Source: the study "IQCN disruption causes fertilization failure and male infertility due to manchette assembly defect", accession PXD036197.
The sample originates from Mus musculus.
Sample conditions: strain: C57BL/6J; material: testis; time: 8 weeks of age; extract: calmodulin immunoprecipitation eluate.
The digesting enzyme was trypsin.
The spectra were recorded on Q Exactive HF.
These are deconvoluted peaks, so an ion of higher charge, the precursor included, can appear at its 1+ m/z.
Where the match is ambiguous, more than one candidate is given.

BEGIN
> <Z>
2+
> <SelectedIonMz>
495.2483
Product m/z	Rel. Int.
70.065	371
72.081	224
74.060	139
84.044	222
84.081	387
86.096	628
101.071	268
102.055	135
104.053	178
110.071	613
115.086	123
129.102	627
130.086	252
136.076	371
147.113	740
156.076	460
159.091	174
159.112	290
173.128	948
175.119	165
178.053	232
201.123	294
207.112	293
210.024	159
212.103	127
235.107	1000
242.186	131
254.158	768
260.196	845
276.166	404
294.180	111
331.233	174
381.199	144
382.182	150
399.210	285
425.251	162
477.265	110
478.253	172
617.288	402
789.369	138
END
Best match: TVTAPEDTR [medium]
Observed mass: 988.482 Da
Assignments: 173.13 -> a2, 276.17 -> y2, 617.29 -> y5, 70.07 -> immonium P, 201.12 -> b2, 72.08 -> immonium V, 84.04 -> immonium E-H2O, 175.12 -> y1, 74.06 -> a1, 789.37 -> y7, 102.06 -> immonium E